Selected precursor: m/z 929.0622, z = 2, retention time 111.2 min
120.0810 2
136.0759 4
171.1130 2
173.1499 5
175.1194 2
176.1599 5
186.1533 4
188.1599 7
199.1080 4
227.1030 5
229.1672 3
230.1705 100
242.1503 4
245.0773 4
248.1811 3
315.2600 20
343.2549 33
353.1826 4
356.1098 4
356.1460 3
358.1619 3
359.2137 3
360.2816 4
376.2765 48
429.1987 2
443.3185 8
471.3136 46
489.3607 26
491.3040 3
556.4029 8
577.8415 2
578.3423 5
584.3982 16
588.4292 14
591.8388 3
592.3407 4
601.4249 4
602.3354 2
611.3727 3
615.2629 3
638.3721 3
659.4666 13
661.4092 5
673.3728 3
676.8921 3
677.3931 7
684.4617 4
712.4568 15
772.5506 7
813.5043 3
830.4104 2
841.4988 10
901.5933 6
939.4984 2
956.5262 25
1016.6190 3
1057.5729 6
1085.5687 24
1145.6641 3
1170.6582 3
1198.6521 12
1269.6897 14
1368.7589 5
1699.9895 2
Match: (tmt)-LQLQEDELAVLK(tmt) - very high, 99%
Modified residues: a TMT 6/10/11-plex tag on the N-terminus and a TMT 6/10/11-plex tag on K12 | Share of listed intensity explained: 81% | Backbone bonds with an ion: 11 of 11 | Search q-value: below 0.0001 | Protein: Isoform 3 of Echinoderm microtubule-associated protein-like 2 (Eml2, Q7TNG5-3) | Protein's organism: Mus musculus | Order not fixed by the main ion series: none
What each peak is: 171.1130 (AV internal), 230.1705 (intact tag), 242.1503 (QL internal), 245.0773 (ED internal), 315.2600 (a(1)), 343.2549 (b(1)), 358.1619 (DEL internal), 376.2765 (y(1)), 429.1987 (DELA internal), 443.3185 (a(2)), 471.3136 (b(2)), 489.3607 (y(2)), 556.4029 (a(3)), 584.3982 (b(3)), 588.4292 (y(3)), 659.4666 (y(4)), 684.4617 (a(4)), 712.4568 (b(4)), 772.5506 (y(5)), 813.5043 (a(5)), 841.4988 (b(5)), 901.5933 (y(6)), 939.4984 (b(6)-NH3), 956.5262 (b(6)), 1016.6190 (y(7)), 1057.5729 (a(7)), 1085.5687 (b(7)), 1145.6641 (y(8)), 1170.6582 (a(8)), 1198.6521 (b(8)), 1269.6897 (b(9)), 1368.7589 (b(10))

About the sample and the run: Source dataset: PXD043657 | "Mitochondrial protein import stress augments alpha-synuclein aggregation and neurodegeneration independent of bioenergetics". Source species: Mus musculus. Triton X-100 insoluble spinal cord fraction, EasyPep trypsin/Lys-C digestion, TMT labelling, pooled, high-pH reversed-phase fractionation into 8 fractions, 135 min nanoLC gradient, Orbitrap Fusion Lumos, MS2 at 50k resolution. Experimental condition: material: spinal cord, Triton X-100 insoluble fraction; extract: 0.5% Triton X-100 insoluble fraction. The peptides come from proteins digested with trypsin. The peptides were measured on Orbitrap Fusion Lumos.